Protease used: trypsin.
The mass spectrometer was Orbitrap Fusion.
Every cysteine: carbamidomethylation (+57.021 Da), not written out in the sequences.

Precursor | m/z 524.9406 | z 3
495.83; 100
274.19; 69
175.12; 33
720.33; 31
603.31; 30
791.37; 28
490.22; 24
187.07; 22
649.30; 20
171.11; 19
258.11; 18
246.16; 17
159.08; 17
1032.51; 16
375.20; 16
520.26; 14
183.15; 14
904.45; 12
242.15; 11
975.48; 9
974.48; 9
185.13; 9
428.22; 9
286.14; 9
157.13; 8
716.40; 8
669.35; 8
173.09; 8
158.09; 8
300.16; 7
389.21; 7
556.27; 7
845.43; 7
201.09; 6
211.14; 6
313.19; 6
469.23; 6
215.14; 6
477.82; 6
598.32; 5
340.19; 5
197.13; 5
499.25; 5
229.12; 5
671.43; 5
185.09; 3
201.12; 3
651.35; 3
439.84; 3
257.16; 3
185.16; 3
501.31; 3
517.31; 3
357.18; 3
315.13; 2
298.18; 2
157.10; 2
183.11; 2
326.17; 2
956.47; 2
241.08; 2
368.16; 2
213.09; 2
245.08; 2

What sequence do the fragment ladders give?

Charge 3+ and m/z 524.9406 put the neutral mass of the precursor at 1571.800 Da.

y series, C-terminal residue first, counted from water plus a proton (19.018):
y1 175.12: +156.10 = R
y2 274.19: +99.07 = V
y3 389.21: +115.02 = D
y4 520.26: +131.05 = M
y5 649.30: +129.04 = E
y6 720.33: +71.03 = A
y7 791.37: +71.04 = A
y8 904.45: +113.08 = L/I
y ion 1032.51: +128.06 = a gap that fits Q, or A + G (order open)
Subtracting the last y ion from MH+: 540.30 = a gap (residues unknown)

b series (read from the N-terminus; start 1.007, a proton):
b2 171.11: +170.10 = a gap that fits A + V, or G + L/I (order open)
b3 286.14: +115.03 = D
b4 357.18: +71.04 = A
b5 428.22: +71.04 = A
b7 598.32: +170.10 = a gap that fits A + V, or G + L/I (order open)
b8 669.35: +71.03 = A

b 428.22 plus y 1032.51 differs from the neutral mass plus two protons by 113.08 = L/I
b 598.32 plus y 1032.51 differs from the neutral mass plus two protons by 57.02 = G

Sequence with mass gaps: <170.10>DAALGALAAEMDVR. L is written for L/I.

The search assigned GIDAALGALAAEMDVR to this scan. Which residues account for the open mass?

GI weighs 170.106, for the gap of 170.10.
The whole peptide comes to 1571.798 Da, against 1571.800 measured.

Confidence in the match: 0.99
Fragment assignments: y1 175.12; y2 274.19; y3 389.21; y4 520.26; y5 649.30; y6 720.33; y7 791.37; y8 904.45; y10 1032.51; b2 171.11; b3 286.14; b4 357.18; b5 428.22; b7 598.32; b8 669.35; y1-NH3 158.09; y2-NH3 257.16; b8-H2O 651.35; int AL-CO 157.13; int DA-CO 159.08; int AE-CO 173.09; int AL 185.13; int DA 187.07; int AE 201.09; int ID-CO 201.12; int ID 229.12; int ALG 242.15; int DAA 258.11; int IDA 300.16; int AALG 313.19